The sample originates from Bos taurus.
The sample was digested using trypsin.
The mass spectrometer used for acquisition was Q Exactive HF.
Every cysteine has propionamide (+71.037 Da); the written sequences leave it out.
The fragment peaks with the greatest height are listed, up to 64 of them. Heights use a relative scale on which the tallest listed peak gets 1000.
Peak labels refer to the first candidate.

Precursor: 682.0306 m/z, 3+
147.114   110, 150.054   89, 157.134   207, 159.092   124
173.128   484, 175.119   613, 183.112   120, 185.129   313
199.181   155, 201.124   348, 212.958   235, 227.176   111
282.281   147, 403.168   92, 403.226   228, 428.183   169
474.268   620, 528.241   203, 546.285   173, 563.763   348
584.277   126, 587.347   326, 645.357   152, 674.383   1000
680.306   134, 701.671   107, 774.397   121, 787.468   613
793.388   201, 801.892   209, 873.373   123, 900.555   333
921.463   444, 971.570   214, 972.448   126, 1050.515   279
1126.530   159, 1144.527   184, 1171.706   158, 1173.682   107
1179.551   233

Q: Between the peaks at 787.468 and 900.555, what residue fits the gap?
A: Measured gap 113.087 versus residue mass 113.084: a match to leucine or isoleucine (L/I).

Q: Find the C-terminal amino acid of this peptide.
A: R, that is, arginine.

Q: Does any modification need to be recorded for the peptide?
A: The answer is no.

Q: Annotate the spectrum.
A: 157.134 -> internal AL-CO, 173.128 -> internal VT-CO, 175.119 -> y1, 183.112 -> internal VT-H2O, 185.129 -> internal AL, 199.181 -> internal LL-CO, 201.124 -> internal VT, 227.176 -> internal LL, 403.226 -> y3, 428.183 -> b5, 474.268 -> y4, 587.347 -> y5, 674.383 -> y6, 787.468 -> y7, 873.373 -> b9, 900.555 -> y8, 971.570 -> y9, 972.448 -> b10, 1126.530 -> b12-H2O, 1144.527 -> b12, 1171.706 -> y11

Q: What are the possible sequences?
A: {"DGPSAGCTIVTALLSLALDR": "99%"}